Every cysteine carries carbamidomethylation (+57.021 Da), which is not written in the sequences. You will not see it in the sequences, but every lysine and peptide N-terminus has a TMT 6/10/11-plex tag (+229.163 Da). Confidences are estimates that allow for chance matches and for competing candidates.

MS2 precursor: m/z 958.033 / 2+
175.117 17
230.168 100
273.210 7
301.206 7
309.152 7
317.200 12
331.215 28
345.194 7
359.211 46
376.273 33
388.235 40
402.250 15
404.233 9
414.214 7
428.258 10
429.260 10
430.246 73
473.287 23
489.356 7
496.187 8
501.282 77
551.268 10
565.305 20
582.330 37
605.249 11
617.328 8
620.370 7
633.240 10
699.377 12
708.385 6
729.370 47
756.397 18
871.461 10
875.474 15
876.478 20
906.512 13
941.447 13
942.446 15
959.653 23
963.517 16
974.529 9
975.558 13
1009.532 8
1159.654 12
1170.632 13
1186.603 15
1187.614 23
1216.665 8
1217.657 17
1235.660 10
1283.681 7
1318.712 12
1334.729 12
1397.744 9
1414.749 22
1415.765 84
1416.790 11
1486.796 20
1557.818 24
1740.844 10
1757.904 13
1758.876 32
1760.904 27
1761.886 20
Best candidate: EAAPTGPVGPGAVPGPGVR
Estimated confidence: confident
Alternatives: none close
PTMs: only the fixed ones | Chemical formula: C82[13C]4H140N23[15N]O25 | Matched intensity: 44% | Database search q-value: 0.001
Identified fragments: 175.12 y1, 230.17 whole tag, 309.15 internal-PGPG, 331.22 y3, 359.21 b1, 402.25 a2, 428.26 y4, 430.25 b2, 473.29 a3, 501.28 b3, 565.31 y6-NH3, 582.33 y6, 699.38 b5, 756.40 b6, 906.51 y10, 963.52 y11, 1009.53 b9, 1159.65 y13, 1216.67 y14, 1397.74 y16-NH3, 1414.75 y16

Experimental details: Organisms in this study: Homo sapiens and Mus musculus. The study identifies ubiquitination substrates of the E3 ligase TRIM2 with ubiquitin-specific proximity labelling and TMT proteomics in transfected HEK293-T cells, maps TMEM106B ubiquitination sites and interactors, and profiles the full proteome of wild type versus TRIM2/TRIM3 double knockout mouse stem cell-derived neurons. Sample details: method: TMT isobaric labelling, high pH reversed-phase fractionation, nanoLC-MS/MS DDA; fraction: fraction 7. Cleaved with trypsin. The technique used to fragment the peptides was HCD.